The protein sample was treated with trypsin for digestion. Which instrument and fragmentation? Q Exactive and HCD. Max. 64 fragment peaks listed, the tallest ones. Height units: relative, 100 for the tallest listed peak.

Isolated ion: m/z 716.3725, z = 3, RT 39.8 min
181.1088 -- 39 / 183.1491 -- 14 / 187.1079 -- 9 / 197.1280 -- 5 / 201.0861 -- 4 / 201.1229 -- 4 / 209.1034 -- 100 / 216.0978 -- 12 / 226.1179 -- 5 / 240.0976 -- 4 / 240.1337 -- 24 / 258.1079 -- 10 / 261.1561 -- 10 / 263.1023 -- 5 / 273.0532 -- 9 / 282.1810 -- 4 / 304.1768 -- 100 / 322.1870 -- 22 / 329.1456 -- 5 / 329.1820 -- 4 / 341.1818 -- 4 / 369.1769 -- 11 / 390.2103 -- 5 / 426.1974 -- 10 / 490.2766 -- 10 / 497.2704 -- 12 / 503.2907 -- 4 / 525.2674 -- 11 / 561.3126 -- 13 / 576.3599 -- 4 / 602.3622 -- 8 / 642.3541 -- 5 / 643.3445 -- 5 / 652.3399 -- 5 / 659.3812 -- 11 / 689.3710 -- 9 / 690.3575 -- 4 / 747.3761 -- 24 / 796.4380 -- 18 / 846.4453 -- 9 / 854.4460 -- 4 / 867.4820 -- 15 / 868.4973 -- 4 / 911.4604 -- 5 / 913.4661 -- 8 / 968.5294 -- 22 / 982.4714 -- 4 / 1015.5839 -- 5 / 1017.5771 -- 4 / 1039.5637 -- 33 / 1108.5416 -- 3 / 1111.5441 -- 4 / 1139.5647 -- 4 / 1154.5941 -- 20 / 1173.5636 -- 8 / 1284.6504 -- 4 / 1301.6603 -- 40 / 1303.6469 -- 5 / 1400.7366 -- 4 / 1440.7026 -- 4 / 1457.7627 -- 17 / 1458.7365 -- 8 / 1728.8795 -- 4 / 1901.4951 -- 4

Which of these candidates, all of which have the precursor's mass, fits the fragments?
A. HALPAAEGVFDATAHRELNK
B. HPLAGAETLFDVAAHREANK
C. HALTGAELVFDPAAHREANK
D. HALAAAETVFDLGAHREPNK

It's A: HALPAAEGVFDATAHRELNK. Matched b and y ions: 21 for A, 2 for B, 8 for C and 5 for D.

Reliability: 0.99
Identified fragments: 181.1088 [a2]; 201.0861 [internal-AE]; 209.1034 [b2]; 240.0976 [internal-AEG-H2O]; 240.1337 [internal-PAA]; 258.1079 [internal-AEG]; 261.1561 [y2]; 263.1023 [internal-FD]; 282.1810 [internal-ALP]; 304.1768 [b3-H2O]; 322.1870 [b3]; 329.1456 [internal-AAEG]; 369.1769 [internal-PAAE]; 390.2103 [y6-NH3²⁺]; 426.1974 [internal-PAAEG]; 490.2766 [b5]; 503.2907 [y4]; 525.2674 [internal-PAAEGV]; 561.3126 [b6]; 642.3541 [y5-NH3]; 659.3812 [y5]; 690.3575 [b7]; 747.3761 [b8]; 796.4380 [y6]; 846.4453 [b9]; 867.4820 [y7]; 913.4661 [y17²⁺]; 968.5294 [y8]; 1039.5637 [y9]; 1108.5416 [b11]; 1154.5941 [y10]; 1284.6504 [y11-NH3]; 1301.6603 [y11]; 1400.7366 [y12]; 1457.7627 [y13]; 1728.8795 [y16]